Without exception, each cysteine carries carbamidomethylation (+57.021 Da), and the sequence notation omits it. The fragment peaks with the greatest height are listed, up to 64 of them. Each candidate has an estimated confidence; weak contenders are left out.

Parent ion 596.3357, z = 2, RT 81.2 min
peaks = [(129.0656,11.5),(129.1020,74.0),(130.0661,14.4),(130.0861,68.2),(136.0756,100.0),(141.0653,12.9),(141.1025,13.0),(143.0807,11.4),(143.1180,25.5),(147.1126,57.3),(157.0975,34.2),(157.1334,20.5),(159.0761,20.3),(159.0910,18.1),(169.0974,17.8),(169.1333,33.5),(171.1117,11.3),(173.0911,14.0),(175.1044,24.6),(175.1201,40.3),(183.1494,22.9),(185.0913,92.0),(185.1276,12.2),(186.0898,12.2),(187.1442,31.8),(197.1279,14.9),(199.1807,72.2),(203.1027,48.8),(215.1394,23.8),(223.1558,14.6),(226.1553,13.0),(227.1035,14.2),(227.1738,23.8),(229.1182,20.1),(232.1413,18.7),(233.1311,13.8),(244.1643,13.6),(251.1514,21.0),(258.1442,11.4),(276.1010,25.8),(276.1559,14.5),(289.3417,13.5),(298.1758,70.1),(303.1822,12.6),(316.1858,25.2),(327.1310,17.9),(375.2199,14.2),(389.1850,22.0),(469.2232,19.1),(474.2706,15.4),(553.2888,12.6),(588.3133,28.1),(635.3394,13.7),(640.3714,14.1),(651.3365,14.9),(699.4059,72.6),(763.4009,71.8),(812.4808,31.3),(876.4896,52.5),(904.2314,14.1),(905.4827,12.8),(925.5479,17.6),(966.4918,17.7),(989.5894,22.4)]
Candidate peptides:
1) TTLIGAM[Oxidation]LVEK 99%
PTMs: oxidation on M7
Theoretical neutral mass: 1190.6581 Da
Precursor mass error: -1.0 ppm
Explained intensity: 43%
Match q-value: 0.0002
Residues whose order the peaks leave open: G5-A6, M7-L8
Ion assignments: 147.11 (y1); 276.16 (y2); 375.22 (y3); 635.34 (y5); 763.40 (y7); 876.49 (y8); 203.10 (b2); 316.19 (b3); 129.10 (y1-H2O); 130.09 (y1-NH3); 258.14 (y2-H2O); 699.41 (y7-CH4SO); 185.09 (b2-H2O); 298.18 (b3-H2O); 175.10 (a2); 276.10 (GAM[Oxidation] internal); 389.19 (IGAM[Oxidation] internal)

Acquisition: The sample was obtained from Cupriavidus metallidurans CH34. Ultrasonication, ultracentrifugation into soluble and membrane fractions, SP3 digestion with trypsin/Lys-C, C18 cleanup; 180 min nanoLC gradient, Orbitrap Exploris 480 with FAIMS, label-free. Protease for the digest: trypsin. Measured on Orbitrap Exploris 480 (HCD).